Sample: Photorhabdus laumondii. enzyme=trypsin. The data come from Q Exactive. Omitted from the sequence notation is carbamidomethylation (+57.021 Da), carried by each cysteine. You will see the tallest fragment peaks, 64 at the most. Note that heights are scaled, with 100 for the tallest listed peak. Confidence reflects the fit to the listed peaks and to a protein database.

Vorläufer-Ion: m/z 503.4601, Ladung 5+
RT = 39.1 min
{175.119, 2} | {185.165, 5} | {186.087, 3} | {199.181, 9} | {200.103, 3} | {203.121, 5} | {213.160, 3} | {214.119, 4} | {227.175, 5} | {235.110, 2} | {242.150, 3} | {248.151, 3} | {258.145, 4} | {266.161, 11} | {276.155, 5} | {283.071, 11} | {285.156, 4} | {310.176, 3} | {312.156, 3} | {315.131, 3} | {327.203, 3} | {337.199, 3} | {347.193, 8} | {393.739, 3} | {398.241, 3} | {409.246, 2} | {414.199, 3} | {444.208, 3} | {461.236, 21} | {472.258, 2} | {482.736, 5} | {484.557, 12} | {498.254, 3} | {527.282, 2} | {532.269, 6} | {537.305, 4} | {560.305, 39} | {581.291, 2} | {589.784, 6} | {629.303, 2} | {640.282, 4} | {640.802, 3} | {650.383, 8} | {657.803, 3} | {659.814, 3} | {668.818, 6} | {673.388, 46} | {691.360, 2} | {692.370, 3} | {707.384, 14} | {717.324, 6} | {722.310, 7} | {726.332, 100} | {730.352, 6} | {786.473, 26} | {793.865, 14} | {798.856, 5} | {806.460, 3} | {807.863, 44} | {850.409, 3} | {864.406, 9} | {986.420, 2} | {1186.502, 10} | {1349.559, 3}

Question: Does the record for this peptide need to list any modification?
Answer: No modifications to list.

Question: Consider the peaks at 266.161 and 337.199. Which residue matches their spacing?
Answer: The separation is 71.038, consistent with alanine (A) at residue mass 71.037.

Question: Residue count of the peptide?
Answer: 22 amino acid residues.

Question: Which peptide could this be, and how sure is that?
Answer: HKAEYTPHVDTGDYIIIVNAEK
Probability: 0.99

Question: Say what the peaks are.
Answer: 276.16 [y2], 347.19 [y3], 461.24 [y4], 560.31 [y5], 673.39 [y6], 786.47 [y7], 393.74 [y7 2+], 266.16 [b2], 337.20 [b3], 629.30 [b5], 730.35 [b6], 482.74 [b8 2+], 532.27 [b9 2+], 589.78 [b10 2+], 668.82 [b12 2+], 726.33 [b13 2+], 484.56 [b13 3+], 807.86 [b14 2+], 864.41 [b15 2+], 258.15 [y2-H2O], 444.21 [y4-NH3], 248.15 [b2-H2O], 659.81 [b12-H2O 2+], 717.32 [b13-H2O 2+], 798.86 [b14-H2O 2+], 185.17 [IV-CO internal], 186.09 [NA internal], 199.18 [II-CO internal], 213.16 [IV internal], 214.12 [VN internal], 227.18 [II internal], 285.16 [VNA internal], 315.13 [NAE internal], 327.20 [IVN internal], 398.24 [IVNA internal], 414.20 [VNAE internal]